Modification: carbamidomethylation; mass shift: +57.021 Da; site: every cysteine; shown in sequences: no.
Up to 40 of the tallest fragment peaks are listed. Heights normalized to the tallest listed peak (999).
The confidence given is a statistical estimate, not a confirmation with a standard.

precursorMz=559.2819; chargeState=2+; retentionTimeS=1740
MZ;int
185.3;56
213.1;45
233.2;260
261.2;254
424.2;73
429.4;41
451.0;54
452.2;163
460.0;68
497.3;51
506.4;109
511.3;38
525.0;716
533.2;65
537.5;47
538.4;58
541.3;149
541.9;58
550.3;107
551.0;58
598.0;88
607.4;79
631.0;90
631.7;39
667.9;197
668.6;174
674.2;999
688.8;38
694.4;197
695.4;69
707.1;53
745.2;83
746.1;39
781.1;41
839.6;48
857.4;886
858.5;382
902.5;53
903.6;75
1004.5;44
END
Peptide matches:
* LFYSTPFDK	0.99
Modifications: none | Chemical formula: C55H76N10O15 | Intensity explained: 41% | Backbone bonds with an ion: 5 of 8 | Precursor neutral mass: 1116.549 Da | Residues the ladder does not order: P6-K9
Assigned peaks:
a2 233.2
b2 261.2
b3 424.2
y7^2 429.4
y4 506.4
b4 511.3
prec-18^2 550.3
y5 607.4
y6 694.4
y6 M+1 695.4
y7 857.4
y7 M+1 858.5
y8 1004.5

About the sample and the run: Sample species: Eubacterium limosum. Sample details: strain: ATCC 8486; material: cells; medium: defined medium with 50 mM proline betaine; treatment: growth substrate proline betaine. For digestion, trypsin was used. The mass spectrometer used for acquisition was Orbitrap Fusion. Fragment tolerance: 0.5 m/z.